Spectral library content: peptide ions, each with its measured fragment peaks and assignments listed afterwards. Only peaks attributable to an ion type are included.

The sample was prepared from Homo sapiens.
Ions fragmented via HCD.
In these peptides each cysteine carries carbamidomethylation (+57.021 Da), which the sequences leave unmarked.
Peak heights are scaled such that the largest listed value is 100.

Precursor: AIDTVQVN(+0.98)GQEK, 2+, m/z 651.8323
{130.0869, 2} [y1-NH3+]
{147.1131, 7} [y1+]
{157.1339, 100} [a2+]
{185.1288, 50} [b2+]
{189.0876, 5} [int. DT-CO]
{201.1242, 2} [int. TV]
{217.0822, 15} [int. DT]
{228.1340, 3} [int. VQ]
{229.1188, 3} [int. ID]
{276.1561, 8} [y2+]
{298.1396, 14} [int. DTV-H2O]
{300.1561, 30} [b3+]
{316.1517, 3} [int. DTV]
{343.1606, 2} [int. QVN(+0.98)]
{373.2100, 3} [a4+]
{383.1929, 24} [b4-H2O+]
{387.1884, 10} [y3-NH3+]
{401.2032, 40} [b4+]
{404.2126, 4} [y3+]
{428.2522, 2} [int. TVQV]
{444.2107, 5} [y4-NH3+]
{451.7353, 2} [y8++]
{461.2368, 14} [y4+]
{472.2785, 12} [a5+]
{482.2618, 36} [b5-H2O+]
{500.2722, 21} [b5+]
{550.7644, 2} [y10-H2O++]
{551.2622, 3} [y10-NH3++]
{559.7706, 8} [y10++]
{576.2640, 67} [y5+]
{610.3187, 6} [b6-H2O+]
{628.3332, 11} [b6+]
{642.8312, 12} [precursor-H2O++]
{643.3282, 14} [precursor-H2O++ iso1]
{675.3317, 43} [y6+]
{709.3894, 2} [b7-H2O+]
{727.3956, 10} [b7+]
{785.3798, 6} [y7-H2O+]
{786.3660, 24} [y7-NH3+]
{803.3913, 67} [y7+]
{902.4581, 24} [y8+]
{1003.5037, 16} [y9+]
{1100.5255, 5} [y10-H2O+]
{1118.5358, 42} [y10+]
Confidence in the match: 99%

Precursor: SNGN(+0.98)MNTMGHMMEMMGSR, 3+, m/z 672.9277
{102.0553, 8} [immonium E]
{104.0534, 28} [immonium M]
{110.0717, 100} [immonium H]
{185.0555, 7} [b2-NH3+]
{202.0824, 53} [b2+]
{357.1044, 9} [b4-NH3+]
{450.2124, 9} [y4+]
{581.2554, 25} [y5+]
{583.7316, 8} [y10++]
{649.2526, 12} [y11++]
{666.9166, 6} [precursor-H2O+++]
{699.7754, 34} [y12++]
{710.2979, 22} [y6+]
{747.7927, 7} [y13-H2O++]
{748.2845, 8} [y13-NH3++]
{756.7996, 41} [y13++]
{822.3193, 42} [y14++]
{841.3375, 24} [y7+]
{879.8317, 10} [y15++]
{908.3430, 46} [y16++]
{972.3776, 43} [y8+]
{1166.4539, 32} [y10+]
Confidence in the match: 99%

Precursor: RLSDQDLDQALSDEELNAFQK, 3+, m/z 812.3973
{129.1027, 5} [y1-H2O+]
{130.0870, 7} [y1-NH3+]
{147.1131, 22} [y1+]
{201.1240, 4} [int. LS]
{203.0665, 5} [int. SD]
{244.0936, 14} [int. DQ]
{257.1606, 4} [y2-H2O+]
{258.1447, 8} [y2-NH3+]
{275.1718, 18} [y2+]
{332.1087, 6} [int. SDE]
{414.7148, 7} [b7++]
{422.2402, 32} [y3+]
{461.1532, 8} [int. SDEE]
{472.2318, 18} [b8++]
{480.7424, 9} [y8-H2O++]
{493.2783, 26} [y4+]
{527.2523, 5} [b9-H2O++]
{527.7512, 5} [b9-H2O++ iso1]
{536.2579, 43} [b9++]
{562.7703, 9} [b10-H2O++]
{563.2675, 12} [b10-NH3++]
{571.7768, 100} [b10++]
{590.7776, 6} [y10++]
{600.3097, 7} [b5+]
{607.3209, 38} [y5+]
{628.3198, 23} [b11++]
{647.3218, 10} [y11++]
{662.8349, 4} [b12-H2O++]
{671.8337, 17} [b12++]
{715.3364, 20} [b6+]
{729.3494, 7} [b13++]
{793.8688, 8} [b14++]
{806.3922, 11} [precursor-H2O+++]
{828.4228, 26} [b7+]
{849.4511, 25} [y7+]
{858.3855, 8} [b15++]
{858.8885, 11} [b15++ iso1]
{943.4494, 23} [b8+]
{960.4820, 4} [y8-H2O+]
{961.4714, 4} [y8-NH3+]
{971.9603, 4} [b17++]
{978.4941, 20} [y8+]
{1007.4742, 19} [b18++]
{1071.5095, 23} [b9+]
{1075.5162, 4} [y9-H2O+]
{1093.5173, 39} [y9+]
{1142.5483, 60} [b10+]
{1162.5353, 7} [y10-H2O+]
{1163.5303, 10} [y10-NH3+]
{1180.5504, 79} [y10+]
{1255.6364, 19} [b11+]
{1293.6372, 23} [y11+]
{1364.6709, 7} [y12+]
Confidence in the match: 99%

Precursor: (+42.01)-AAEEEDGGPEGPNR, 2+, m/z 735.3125
{175.1191, 27} [y1+]
{185.0917, 53} [b2+]
{199.1082, 6} [int. PE-CO]
{201.0865, 63} [int. AE]
{227.1022, 6} [int. PE]
{231.0973, 5} [int. EE-CO]
{241.0823, 24} [int. EE-H2O]
{245.0765, 6} [int. ED]
{259.0909, 31} [int. EE]
{314.1345, 54} [b3+]
{330.1296, 27} [int. AEE]
{356.1086, 6} [int. EED-H2O]
{369.1882, 5} [y3-NH3+]
{374.1159, 6} [int. EED]
{386.2124, 23} [y3+]
{443.1776, 25} [b4+]
{443.2368, 82} [y4+]
{669.7772, 6} [y13-H2O++]
{726.3480, 65} [y7+]
{783.3730, 100} [y8+]
{898.3979, 79} [y9+]
{1009.4371, 5} [y10-H2O+]
{1010.4425, 5} [y10-H2O+ iso1]
{1027.4425, 65} [y10+]
{1156.4722, 42} [y11+]
Confidence in the match: 99%

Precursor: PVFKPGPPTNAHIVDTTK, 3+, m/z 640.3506
{120.0808, 13} [immonium F]
{127.0865, 16} [int. PG-CO]
{129.1022, 100} [y1-H2O+]
{130.0864, 19} [y1-NH3+]
{147.1128, 32} [y1+]
{155.0815, 17} [int. PG]
{169.1336, 72} [a2+]
{175.1084, 5} [y3++]
{197.1284, 64} [b2+]
{248.1608, 13} [y2+]
{276.1705, 49} [b5-H2O++]
{322.1883, 8} [int. AHI]
{344.1973, 18} [b3+]
{349.2080, 22} [y3+]
{362.2145, 5} [b7++]
{464.2348, 14} [y4+]
{472.2933, 7} [b4+]
{563.3043, 18} [y5+]
{598.8201, 7} [y11++]
{618.3014, 7} [int. PPTNAH]
{638.3408, 6} [y12-H2O++]
{647.3441, 48} [y12++]
{666.8506, 7} [y13-H2O++]
{675.8533, 15} [y13++]
{676.3919, 9} [y6+]
{715.3788, 6} [y14-H2O++]
{715.8747, 7} [y14-NH3++]
{724.3807, 33} [y14++]
{788.4207, 10} [y15++]
{813.4466, 20} [y7+]
{998.5284, 5} [y9+]
{1106.6028, 8} [b11+]
{1196.6284, 20} [y11+]
{1350.6986, 6} [y13+]
{1447.7627, 9} [y14+]
Confidence in the match: 99%